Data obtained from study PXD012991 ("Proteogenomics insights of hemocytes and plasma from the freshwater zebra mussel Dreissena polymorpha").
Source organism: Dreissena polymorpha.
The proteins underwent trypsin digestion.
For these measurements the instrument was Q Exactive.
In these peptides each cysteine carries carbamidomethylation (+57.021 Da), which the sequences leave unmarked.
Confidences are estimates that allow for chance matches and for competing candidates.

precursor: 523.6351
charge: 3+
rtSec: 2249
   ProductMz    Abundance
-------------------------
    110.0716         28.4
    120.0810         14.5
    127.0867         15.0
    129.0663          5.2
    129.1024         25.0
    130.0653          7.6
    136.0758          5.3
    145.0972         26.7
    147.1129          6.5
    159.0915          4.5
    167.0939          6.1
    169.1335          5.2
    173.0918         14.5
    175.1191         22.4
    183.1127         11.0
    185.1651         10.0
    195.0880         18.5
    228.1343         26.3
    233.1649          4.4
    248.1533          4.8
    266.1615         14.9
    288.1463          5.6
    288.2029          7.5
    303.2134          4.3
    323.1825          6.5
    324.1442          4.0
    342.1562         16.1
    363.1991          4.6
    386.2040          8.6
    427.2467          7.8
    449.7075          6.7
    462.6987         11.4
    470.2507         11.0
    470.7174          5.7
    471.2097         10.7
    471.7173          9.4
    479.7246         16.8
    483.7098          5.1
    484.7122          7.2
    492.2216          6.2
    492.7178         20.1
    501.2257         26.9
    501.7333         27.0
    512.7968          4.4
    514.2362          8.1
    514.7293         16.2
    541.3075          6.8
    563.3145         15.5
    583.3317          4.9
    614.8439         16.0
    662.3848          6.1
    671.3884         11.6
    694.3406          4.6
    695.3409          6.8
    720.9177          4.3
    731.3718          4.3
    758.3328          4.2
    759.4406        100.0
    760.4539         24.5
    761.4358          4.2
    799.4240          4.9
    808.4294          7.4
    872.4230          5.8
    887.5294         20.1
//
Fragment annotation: 175.1191 y1 | 363.1991 y3 | 563.3145 y5 | 662.3848 y6 | 759.4406 y7 | 887.5294 y8 | 512.7968 y9^2 | 541.3075 y10^2 | 614.8439 y11^2 | 671.3884 y12^2 | 720.9177 y13^2 | 129.0663 b2 | 228.1343 b3 | 323.1825 y6-17^2 | 342.1562 internal FGH | 470.2507 internal FGHK | 110.0716 imm H | 120.0810 imm F
Proposed peptide: GAVIFGHKPVSITSR - 0.99
Mods: none; Calculated monoisotopic mass: 1567.8835 Da; Mass error: +0.0 ppm; Intensity explained: 41%; Cleavages seen: 11 of 14; Protein's organism: Dreissena polymorpha; Neutral mass: 1567.883 Da